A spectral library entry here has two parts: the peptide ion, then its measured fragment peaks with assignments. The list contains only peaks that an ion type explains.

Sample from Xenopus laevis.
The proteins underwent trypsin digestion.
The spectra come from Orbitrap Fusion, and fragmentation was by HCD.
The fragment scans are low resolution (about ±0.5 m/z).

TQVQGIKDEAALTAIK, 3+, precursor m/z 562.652
129.1	79	y1-H2O
147.1	61	y1
230.1	100	b2
260.2	27	y2
311.1	14	b3-H2O
329.2	16	b3
331.3	15	y3
432.2	22	y4
615.6	26	y12++
619.3	33	b12-H2O++ or b12-NH3++
687.4	23	y7
729.1	75	y14++
792.8	19	y15++
816.3	10	y8
931.5	18	y9
1059.6	19	y10
1060.5	11	y10 isotope
1229.6	10	y12
1230.7	8	y12 isotope
Probability: 0.99

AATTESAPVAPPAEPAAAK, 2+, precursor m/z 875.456
129.1	7	y1-H2O
147.0	5	y1
226.1	7	b3-H2O
244.1	10	b3
327.1	10	b4-H2O
426.2	12	y9++
456.1	11	b5-H2O
457.4	49	y5
458.4	12	y5 isotope
560.0	12	y12++
586.3	11	y6
614.3	17	b7-H2O
632.2	11	b7
754.4	10	y8
851.4	100	y9
852.3	67	y9 isotope
922.5	24	y10
923.4	9	y10 isotope
1021.5	11	y11
1118.6	93	y12
1189.7	9	y13
Probability: 0.99

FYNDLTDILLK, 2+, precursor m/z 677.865
129.0	17	y1-H2O
136.0	75	immonium Y
147.1	21	y1
260.1	14	y2
283.1	100	a2
311.2	10	b2
373.3	22	y3
425.2	9	b3
486.3	10	y4
601.2	16	y5
602.3	8	y5 isotope
702.3	27	y6
703.4	13	y6 isotope
815.5	19	y7
816.5	11	y7 isotope
869.5	5	b7
930.4	19	y8
931.5	12	y8 isotope
1044.6	44	y9
1045.5	34	y9 isotope
1207.6	8	y10
Probability: 0.99